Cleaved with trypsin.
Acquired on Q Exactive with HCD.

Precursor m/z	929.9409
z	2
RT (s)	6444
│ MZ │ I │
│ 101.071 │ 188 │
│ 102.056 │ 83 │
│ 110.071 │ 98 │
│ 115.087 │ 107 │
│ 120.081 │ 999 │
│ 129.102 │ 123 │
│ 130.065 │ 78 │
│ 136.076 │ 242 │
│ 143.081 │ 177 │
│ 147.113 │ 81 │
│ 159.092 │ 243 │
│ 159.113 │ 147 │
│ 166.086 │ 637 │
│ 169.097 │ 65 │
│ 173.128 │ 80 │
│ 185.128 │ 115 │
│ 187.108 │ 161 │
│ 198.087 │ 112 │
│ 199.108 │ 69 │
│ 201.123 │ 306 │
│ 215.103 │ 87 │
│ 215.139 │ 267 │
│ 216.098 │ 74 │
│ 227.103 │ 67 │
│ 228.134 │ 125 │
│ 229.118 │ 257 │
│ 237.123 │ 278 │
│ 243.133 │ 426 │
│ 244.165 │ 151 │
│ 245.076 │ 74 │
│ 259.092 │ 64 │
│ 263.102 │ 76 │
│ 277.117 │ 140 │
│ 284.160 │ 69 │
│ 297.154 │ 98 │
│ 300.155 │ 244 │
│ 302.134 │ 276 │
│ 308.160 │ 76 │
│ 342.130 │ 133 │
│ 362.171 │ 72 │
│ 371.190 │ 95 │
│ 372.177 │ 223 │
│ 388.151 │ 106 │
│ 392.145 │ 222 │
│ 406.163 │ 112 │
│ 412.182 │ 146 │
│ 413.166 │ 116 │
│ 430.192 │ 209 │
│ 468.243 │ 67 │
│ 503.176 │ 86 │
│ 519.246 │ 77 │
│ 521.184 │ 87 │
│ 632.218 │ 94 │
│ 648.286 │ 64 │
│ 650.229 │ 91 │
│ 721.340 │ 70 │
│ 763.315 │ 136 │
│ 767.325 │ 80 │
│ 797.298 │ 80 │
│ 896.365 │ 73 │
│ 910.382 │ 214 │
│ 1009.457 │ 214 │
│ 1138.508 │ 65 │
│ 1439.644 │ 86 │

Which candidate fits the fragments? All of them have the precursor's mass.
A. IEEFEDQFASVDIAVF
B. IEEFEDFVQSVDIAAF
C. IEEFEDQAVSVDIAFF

Answer B: IEEFEDFVQSVDIAAF. Matched b and y ions: 6 for A, 10 for B and 6 for C.

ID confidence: near certain
Fragment ions:
y1: 166.086
y2: 237.123
y3: 308.160
b2: 243.133
b3: 372.177
b4: 519.246
b5: 648.286
b6: 763.315
b7: 910.382
b8: 1009.457
a2: 215.139
int DIA: 300.155
int SVD: 302.134
int DFV: 362.171
int DIAA: 371.190
int EEF-H2O: 388.151
int FED: 392.145
int EEF: 406.163
int QSVD: 430.192
int EFED: 521.184
imm Q: 101.071
imm E: 102.056
imm F: 120.081